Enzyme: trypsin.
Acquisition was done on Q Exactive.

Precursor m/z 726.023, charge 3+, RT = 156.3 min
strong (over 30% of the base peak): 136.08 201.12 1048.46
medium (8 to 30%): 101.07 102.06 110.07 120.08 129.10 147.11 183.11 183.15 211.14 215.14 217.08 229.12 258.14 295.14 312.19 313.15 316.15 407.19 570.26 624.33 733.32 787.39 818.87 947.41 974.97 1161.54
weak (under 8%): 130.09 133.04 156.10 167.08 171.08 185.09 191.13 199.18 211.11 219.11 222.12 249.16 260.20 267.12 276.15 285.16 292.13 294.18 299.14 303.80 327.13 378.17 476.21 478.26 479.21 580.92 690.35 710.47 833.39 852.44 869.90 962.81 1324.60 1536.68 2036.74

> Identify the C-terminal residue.
Lysine (K)

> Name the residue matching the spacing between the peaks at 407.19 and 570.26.
The gap comes to 163.07. The residue that fits is tyrosine (Y), residue mass 163.06.

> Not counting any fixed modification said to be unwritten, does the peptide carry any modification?
No, there is none to report.

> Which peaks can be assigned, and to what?
  147.11 y1 +K
  276.15 y2 +E
  407.19 y3 +M
  570.26 y4 +Y
  733.32 y5 +Y
  947.41 y7 +DV
  1048.46 y8 +T
  1161.54 y9 +I
  1324.60 y10 +Y
  818.87 y13^2 +PSQ
  229.12 b2 +EV
  852.44 b8
  129.10 y1-H2O
  130.09 y1-NH3
  258.14 y2-H2O
  211.11 b2-H2O
  102.06 a1
  201.12 a2
  167.08 internal PS-H2O
  183.15 internal PL-CO
  185.09 internal PS
  211.14 internal PL
  215.14 internal LT
  217.08 internal TD
  292.13 internal QY
  294.18 internal PLT-H2O
  295.14 internal PSQ-H2O
  299.14 internal YY-CO
  312.19 internal PLT
  313.15 internal PSQ
  316.15 internal TDV
  327.13 internal YY
  378.17 internal DVY
  476.21 internal PSQY
  479.21 internal TDVY
  624.33 internal PLTPSQ
  690.35 internal PSQYIT
  101.07 imm Q
  136.08 imm Y

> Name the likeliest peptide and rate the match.
* EVPLTPSQYITDVYYMEK [0.99]

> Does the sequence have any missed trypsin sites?
None present.

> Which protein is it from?
Bm4597 (Bm4597, A0A0J9XY92), residues 309 to 326.

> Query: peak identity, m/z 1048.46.
The peak at m/z 1048.46 belongs to y8, i.e. the last 8 residues (TDVYYMEK), charge 1+.

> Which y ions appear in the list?
y1, y2, y3, y4, y5, y7, y8, y9, y10 and y13.